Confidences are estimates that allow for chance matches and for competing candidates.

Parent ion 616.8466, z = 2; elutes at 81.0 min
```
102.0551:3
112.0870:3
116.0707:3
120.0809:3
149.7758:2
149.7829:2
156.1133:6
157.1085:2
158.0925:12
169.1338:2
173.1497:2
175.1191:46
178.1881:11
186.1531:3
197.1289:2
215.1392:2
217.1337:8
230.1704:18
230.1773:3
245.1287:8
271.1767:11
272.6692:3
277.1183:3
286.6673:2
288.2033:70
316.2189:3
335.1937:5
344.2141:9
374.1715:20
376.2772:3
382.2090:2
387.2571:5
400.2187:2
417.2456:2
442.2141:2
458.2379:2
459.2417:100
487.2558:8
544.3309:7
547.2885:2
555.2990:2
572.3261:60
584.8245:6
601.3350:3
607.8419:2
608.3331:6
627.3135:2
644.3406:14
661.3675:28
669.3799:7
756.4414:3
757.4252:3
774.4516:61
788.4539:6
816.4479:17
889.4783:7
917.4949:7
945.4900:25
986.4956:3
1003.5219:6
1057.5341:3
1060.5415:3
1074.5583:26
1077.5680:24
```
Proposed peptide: (tmt)-NDIPFELR, 0.99
Formula: C53[13C]4H90N13[15N]O16; Explained intensity: 81%; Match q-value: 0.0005; Organism: Homo sapiens
Annotation:
```
102.0551:3 [imm E]
112.0870:3 [imm R-17]
116.0707:3 [n/a]
120.0809:3 [imm F]
149.7758:2 [n/a]
149.7829:2 [n/a]
156.1133:6 [n/a]
157.1085:2 [y1-18]
158.0925:12 [y1-17]
169.1338:2 [n/a]
173.1497:2 [n/a]
175.1191:46 [y1]
178.1881:11 [n/a]
186.1531:3 [n/a]
197.1289:2 [n/a]
215.1392:2 [n/a]
217.1337:8 [internal PF-28]
230.1704:18 [tag ion]
230.1773:3 [n/a]
245.1287:8 [internal PF]
271.1767:11 [y2-17]
272.6692:3 [n/a]
277.1183:3 [internal FE]
286.6673:2 [n/a]
288.2033:70 [y2]
316.2189:3 [a1]
335.1937:5 [n/a]
344.2141:9 [b1]
374.1715:20 [internal PFE]
376.2772:3 [n/a]
382.2090:2 [n/a]
387.2571:5 [n/a]
400.2187:2 [y3-17]
417.2456:2 [y3]
442.2141:2 [b2-17]
458.2379:2 [n/a]
459.2417:100 [b2]
487.2558:8 [internal IPFE]
544.3309:7 [a3]
547.2885:2 [y4-17]
555.2990:2 [b3-17]
572.3261:60 [b3]
584.8245:6 [n/a]
601.3350:3 [n/a]
607.8419:2 [precursor-18(2+)]
608.3331:6 [precursor-17(2+)]
627.3135:2 [n/a]
644.3406:14 [y5-17]
661.3675:28 [y5]
669.3799:7 [b4]
756.4414:3 [y6-18]
757.4252:3 [y6-17]
774.4516:61 [y6]
788.4539:6 [a5]
816.4479:17 [b5]
889.4783:7 [y7]
917.4949:7 [a6]
945.4900:25 [b6]
986.4956:3 [n/a]
1003.5219:6 [n/a]
1057.5341:3 [n/a]
1060.5415:3 [n/a]
1074.5583:26 [n/a]
1077.5680:24 [n/a]
```

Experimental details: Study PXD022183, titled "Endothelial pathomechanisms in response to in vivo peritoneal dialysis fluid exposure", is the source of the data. Sample source (organism): Homo sapiens. Digestion protease: trypsin. Fragmentation by HCD; spectra measured on Q Exactive.